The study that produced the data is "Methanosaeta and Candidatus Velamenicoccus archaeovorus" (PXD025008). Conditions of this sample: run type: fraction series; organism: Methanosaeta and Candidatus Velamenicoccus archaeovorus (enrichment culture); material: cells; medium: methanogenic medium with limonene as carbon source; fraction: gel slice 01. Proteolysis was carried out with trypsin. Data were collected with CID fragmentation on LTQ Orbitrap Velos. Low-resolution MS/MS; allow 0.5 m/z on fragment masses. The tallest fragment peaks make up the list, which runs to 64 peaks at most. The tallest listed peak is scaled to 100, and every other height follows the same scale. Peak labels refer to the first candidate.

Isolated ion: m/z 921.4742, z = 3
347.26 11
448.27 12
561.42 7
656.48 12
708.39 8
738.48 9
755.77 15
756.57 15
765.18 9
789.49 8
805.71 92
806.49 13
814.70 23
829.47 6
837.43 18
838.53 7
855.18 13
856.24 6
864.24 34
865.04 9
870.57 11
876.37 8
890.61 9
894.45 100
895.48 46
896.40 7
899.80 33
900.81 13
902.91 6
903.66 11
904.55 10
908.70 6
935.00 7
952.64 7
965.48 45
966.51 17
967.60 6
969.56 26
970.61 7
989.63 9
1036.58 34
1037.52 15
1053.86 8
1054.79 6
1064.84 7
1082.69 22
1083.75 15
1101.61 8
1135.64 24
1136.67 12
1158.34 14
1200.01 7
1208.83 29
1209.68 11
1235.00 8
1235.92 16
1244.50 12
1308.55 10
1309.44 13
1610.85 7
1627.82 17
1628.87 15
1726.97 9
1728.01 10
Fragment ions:
347.26  y3
448.27  y4
561.42  y5
656.48  b6
708.39  y6
738.48  b7-NH3
765.18  b14(2+)
805.71  b15-H2O(2+)
814.70  b15(2+)
837.43  y7
838.53  y7 M+1
855.18  b16-H2O(2+)
864.24  b16(2+)
870.57  b8
876.37  y8-H2O
890.61  b17-H2O(2+)
894.45  y8
895.48  y8 M+1
899.80  b17(2+)
935.00  b18(2+)
952.64  b9-NH3
965.48  y9
966.51  y9 M+1
969.56  b9
970.61  b9 M+1
1036.58  y10
1037.52  y10 M+1
1082.69  b10
1083.75  b10 M+1
1135.64  y11
1136.67  y11 M+1
1158.34  b22(2+)
1208.83  b23(2+)
1244.50  b24(2+)
1308.55  b25(2+)
1610.85  b15-NH3
1627.82  b15
1628.87  b15 M+1
1726.97  b16
1728.01  b16 M+1
Leading candidate: VTLDNIVDVITDETVVAAGEM(+15.99)ITAEK - very strong, 99%
Modifications: oxidation on M21
Calculated mass: 2761.3943 Da
Mass error: +2.3 ppm
Explained intensity: 78%
Order not shown by the fragments: V1-I6, V7-D8, T11-T14